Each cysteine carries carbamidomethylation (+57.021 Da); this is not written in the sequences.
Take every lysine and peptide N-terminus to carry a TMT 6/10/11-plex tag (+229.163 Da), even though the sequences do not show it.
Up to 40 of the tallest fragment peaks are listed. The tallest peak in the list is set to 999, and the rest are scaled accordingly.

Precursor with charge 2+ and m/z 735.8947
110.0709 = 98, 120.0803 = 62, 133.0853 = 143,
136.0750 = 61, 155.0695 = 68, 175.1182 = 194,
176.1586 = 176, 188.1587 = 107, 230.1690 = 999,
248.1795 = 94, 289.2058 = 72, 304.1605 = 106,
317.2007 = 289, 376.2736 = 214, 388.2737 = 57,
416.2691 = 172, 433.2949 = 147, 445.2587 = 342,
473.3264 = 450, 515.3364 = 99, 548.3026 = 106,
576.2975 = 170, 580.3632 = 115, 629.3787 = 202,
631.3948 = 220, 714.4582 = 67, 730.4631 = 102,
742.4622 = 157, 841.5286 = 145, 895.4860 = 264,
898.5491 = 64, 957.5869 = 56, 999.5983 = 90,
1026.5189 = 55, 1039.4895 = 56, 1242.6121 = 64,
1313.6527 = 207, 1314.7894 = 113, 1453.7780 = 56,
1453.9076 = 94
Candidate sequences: {"SQMPSMFGK": "firm, 99%"}
Intensity explained: 47%
Backbone bonds with an ion: 6 of 8
From protein: Uncharacterized protein (NEMVEDRAFT_v1g158412, A7RGP8)
Position in protein: 316-324
Protein's organism: Nematostella vectensis
Stretches of unproven order: P4-M6
Peak identities: 120.0803 (immonium F), 230.1690 (tag ion), 289.2058 (a1+), 317.2007 (b1+), 376.2736 (y1+), 416.2691 (y2-NH3+), 433.2949 (y2+), 445.2587 (b2+), 548.3026 (a3+), 576.2975 (b3+), 580.3632 (y3+), 895.4860 (y6+), 1026.5189 (y7+)

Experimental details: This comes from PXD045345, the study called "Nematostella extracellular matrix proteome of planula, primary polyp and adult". Species sampled: Nematostella vectensis. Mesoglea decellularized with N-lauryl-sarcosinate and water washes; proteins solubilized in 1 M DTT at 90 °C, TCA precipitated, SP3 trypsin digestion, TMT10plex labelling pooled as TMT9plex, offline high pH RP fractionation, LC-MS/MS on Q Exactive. Sample details: material: decellularized mesoglea (extracellular matrix). The proteins were cleaved with trypsin. What were the spectra measured on? Q Exactive.